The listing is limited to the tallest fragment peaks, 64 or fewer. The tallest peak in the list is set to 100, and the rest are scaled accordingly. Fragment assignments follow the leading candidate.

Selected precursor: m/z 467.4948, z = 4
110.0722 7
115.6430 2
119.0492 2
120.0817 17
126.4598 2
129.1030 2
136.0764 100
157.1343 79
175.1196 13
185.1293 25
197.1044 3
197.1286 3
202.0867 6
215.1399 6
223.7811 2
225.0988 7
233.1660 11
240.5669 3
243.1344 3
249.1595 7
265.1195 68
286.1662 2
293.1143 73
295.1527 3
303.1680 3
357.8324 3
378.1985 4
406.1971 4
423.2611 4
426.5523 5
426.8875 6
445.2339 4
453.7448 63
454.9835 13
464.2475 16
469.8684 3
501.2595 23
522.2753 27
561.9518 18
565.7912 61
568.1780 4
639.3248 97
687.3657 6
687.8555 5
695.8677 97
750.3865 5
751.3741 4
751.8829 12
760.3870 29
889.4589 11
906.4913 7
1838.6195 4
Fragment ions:
175.1196 y(1)
906.4913 y(7)
453.7448 y(7)^2
522.2753 y(8)^2
565.7912 y(9)^2
639.3248 y(10)^2
426.5523 y(10)^3
695.8677 y(11)^2
464.2475 y(11)^3
760.3870 y(12)^2
185.1293 b(2)
889.4589 y(7)-NH3
445.2339 y(7)-NH3^2
751.8829 y(12)-NH3^2
157.1343 a(2)
197.1044 int SH-CO
197.1286 int PV
215.1399 int EL-CO
225.0988 int SH
243.1344 int EL
265.1195 int YE-CO
293.1143 int YE
406.1971 int LYE
110.0722 Imm-H
120.0817 Imm-F
136.0764 Imm-Y
426.8875 y(10)^3 M+1
Proposed peptide: ALYELFSHPVERSYR - 0.99
Modifications: none
Error: +4.1 ppm
Backbone bonds with an ion: 8 of 14
Protein: Transmembrane protein 231 (TMEM231, Q9H6L2)
Position in protein: 2-16
Species: Homo sapiens
Precursor neutral mass: 1865.950 Da

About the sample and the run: Sampled organism(s): Homo sapiens. The proteins were cleaved with trypsin. Precursors were fragmented using HCD.